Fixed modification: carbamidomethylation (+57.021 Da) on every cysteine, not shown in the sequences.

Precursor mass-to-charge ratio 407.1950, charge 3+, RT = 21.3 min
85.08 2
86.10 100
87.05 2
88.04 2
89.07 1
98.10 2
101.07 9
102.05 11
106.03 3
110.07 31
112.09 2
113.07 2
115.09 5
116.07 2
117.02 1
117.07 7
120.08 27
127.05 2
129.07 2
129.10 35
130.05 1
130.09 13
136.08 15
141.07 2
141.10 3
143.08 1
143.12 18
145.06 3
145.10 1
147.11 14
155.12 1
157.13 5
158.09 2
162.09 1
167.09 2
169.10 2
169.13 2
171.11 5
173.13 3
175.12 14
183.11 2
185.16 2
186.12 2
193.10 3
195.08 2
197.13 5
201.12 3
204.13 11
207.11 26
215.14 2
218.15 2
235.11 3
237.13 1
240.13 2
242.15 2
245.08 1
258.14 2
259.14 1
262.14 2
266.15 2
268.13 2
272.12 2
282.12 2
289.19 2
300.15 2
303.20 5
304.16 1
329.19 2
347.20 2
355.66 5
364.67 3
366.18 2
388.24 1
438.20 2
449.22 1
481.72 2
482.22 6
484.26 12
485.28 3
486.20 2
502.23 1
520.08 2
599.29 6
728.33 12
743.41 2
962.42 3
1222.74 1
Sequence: SGISFEDHATR
Posterior probability: 0.99
Share of listed intensity explained: 62% | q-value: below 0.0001 | Neutral mass: 1218.563 Da
Explained peaks: Imm-L/I (86.10), Imm-D (88.04), Imm-E (102.05), Imm-H (110.07), Imm-R-17 (112.09), a2 (117.07), Imm-F (120.08), b2-18 (127.05), int(GI-28) (143.12), b2 (145.06), y1-17 (158.09), int(GI) (171.11), int(IS-28) (173.13), y1 (175.12), int(IS-18) (183.11), int(IS) (201.12), int(SF-28) (207.11), int(SF) (235.11), b3-18 (240.13), int(ED) (245.08), b3 (258.14), y2-17 (259.14), y5^2 (300.15), y3-18 (329.19), y3 (347.20), y6-18^2 (355.66), y6^2 (364.67), y7^2 (438.20), y8^2 (481.72), y4 (484.26), y5 (599.29), y6 (728.33), y8 (962.42)

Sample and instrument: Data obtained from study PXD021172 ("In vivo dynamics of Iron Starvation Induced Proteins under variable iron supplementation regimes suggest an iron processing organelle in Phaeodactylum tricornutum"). The sample is from Phaeodactylum tricornutum. Sample details: material: cells. Peptides were generated by digestion with trypsin. Tandem mass spectra were obtained on Q Exactive Plus.